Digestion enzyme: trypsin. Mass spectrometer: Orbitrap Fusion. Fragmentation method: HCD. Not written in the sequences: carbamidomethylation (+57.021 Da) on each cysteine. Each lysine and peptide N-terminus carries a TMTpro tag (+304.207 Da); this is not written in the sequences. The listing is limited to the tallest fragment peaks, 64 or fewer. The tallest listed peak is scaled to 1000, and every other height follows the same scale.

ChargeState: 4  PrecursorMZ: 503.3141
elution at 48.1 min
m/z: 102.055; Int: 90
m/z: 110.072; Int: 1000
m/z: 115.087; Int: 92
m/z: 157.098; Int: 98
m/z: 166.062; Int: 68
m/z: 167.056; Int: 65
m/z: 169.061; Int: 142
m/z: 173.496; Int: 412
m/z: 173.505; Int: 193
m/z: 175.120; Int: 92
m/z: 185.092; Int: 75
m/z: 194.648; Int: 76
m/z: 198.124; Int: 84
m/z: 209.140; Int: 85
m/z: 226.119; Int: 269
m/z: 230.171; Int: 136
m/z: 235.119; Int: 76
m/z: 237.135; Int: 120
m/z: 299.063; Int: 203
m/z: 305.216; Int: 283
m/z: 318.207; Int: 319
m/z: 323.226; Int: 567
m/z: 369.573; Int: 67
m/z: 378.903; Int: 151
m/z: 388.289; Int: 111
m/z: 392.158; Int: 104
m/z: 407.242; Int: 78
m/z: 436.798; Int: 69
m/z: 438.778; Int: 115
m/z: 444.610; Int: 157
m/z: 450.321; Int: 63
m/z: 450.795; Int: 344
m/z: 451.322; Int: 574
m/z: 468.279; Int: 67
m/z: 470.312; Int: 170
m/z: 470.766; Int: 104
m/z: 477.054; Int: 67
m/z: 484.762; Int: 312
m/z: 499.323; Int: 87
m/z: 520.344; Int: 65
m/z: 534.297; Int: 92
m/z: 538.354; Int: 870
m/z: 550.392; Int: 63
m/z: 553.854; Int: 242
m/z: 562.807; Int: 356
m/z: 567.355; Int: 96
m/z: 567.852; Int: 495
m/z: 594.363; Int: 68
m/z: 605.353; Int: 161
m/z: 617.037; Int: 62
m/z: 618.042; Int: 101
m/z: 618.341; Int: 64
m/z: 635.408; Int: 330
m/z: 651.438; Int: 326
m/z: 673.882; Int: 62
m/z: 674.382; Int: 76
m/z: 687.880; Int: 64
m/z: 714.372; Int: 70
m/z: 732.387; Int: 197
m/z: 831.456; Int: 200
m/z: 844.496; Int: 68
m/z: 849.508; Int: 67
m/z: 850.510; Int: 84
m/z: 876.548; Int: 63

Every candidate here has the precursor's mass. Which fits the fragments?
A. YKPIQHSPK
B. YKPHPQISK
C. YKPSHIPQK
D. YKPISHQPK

Answer: B, YKPHPQISK.

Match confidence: high
What each peak is: [(451.322, "y1+"), (538.354, "y2+"), (651.438, "y3+"), (876.548, "y5+"), (438.778, "y5++"), (468.279, "b1+"), (450.795, "b2++"), (499.323, "b3++"), (567.852, "b4++"), (378.903, "b4+++"), (520.344, "y2-H2O+"), (110.072, "H immonium"), (305.216, "tag ion")]